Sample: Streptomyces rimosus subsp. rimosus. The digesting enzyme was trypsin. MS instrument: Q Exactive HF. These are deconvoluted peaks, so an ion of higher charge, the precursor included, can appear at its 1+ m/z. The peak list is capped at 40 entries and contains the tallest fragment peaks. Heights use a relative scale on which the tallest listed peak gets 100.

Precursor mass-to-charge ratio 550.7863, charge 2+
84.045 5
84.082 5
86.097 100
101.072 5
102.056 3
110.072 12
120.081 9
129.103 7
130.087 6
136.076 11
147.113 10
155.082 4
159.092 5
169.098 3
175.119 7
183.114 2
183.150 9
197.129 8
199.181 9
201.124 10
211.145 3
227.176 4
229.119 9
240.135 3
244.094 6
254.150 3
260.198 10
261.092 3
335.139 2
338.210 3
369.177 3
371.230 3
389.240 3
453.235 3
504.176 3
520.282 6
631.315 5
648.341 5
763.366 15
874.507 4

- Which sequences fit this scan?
  1. (-17.03)-QLLDQMELK (prob. 99%)

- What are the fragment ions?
  a1 = 84.045 | immonium K-NH3 = 84.082 | immonium L/I = 86.097 | immonium Q = 101.072 | immonium E = 102.056 | y1-H2O = 129.103 | y1-NH3 = 130.087 | y1 = 147.113 | a2 = 197.129 | int LL-CO = 199.181 | int LD-CO = 201.124 | int LL = 227.176 | int LD = 229.119 | int DQ = 244.094 | y2 = 260.198 | int ME = 261.092 | b3 = 338.210 | y3-H2O = 371.230 | y3 = 389.240 | b4 = 453.235 | int DQME = 504.176 | y4 = 520.282 | y5-NH3 = 631.315 | y5 = 648.341 | y6 = 763.366

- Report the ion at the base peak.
  At m/z 86.097: immonium L/I, corresponding to the immonium ion of leucine or isoleucine.